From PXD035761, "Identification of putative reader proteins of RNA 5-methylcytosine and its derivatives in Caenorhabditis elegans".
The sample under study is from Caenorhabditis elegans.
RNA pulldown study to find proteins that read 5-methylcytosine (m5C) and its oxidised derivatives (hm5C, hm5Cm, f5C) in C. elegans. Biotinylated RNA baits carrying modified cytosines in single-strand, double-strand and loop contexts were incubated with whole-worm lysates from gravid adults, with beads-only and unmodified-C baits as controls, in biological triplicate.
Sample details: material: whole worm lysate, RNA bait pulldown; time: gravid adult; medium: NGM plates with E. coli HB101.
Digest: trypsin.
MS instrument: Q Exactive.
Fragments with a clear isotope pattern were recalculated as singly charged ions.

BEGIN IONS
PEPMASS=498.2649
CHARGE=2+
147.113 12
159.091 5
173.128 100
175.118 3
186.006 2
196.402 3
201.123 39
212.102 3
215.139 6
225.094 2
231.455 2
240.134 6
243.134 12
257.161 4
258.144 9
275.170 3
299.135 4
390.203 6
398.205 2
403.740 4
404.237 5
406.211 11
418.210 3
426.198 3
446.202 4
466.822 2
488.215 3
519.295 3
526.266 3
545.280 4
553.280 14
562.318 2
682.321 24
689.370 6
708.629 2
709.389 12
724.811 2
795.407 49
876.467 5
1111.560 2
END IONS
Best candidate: SLLEFMQK, 0.99
Modified residues: none
Formula: C45H74N10O13S
Mass error: -0.5 ppm
Bond coverage: 6 of 7
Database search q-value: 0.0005
Source protein: RNA helicase (sacy-1, Q9N5K1)
Protein positions: 199-206
Measured neutral mass: 994.515 Da
Fragment assignments: 147.113 y1 | 173.128 a2 | 201.123 b2 | 215.139 internal LE-CO | 243.134 internal LE | 257.161 y2-H2O | 258.144 y2-NH3 | 275.170 y2 | 390.203 internal LEF | 398.205 y6++ | 406.211 y3 | 553.280 y4 | 682.321 y5 | 795.407 y6